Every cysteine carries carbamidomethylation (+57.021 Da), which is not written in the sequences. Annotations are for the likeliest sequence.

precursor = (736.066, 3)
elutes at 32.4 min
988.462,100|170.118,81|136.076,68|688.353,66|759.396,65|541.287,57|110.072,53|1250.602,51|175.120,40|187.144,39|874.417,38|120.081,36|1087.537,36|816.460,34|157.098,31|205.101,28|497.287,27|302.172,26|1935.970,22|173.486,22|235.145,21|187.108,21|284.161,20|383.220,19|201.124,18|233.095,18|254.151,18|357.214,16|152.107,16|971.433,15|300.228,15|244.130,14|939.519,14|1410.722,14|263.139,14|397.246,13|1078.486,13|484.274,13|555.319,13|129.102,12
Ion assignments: 816.460 (y6); 1410.722 (y12); 233.095 (b2 +TM); 129.102 (y1-18); 205.101 (a2); 110.072 (imm(H))
Top candidate: TMSLILHAADISHPAK(hib)TWK - very low
Observed mass: 2205.176 Da

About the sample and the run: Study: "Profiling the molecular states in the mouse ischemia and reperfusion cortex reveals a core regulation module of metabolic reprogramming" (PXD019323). The analysed material came from Mus musculus. Proteins were subjected to digestion with trypsin. Acquisition: HCD on Q Exactive Plus.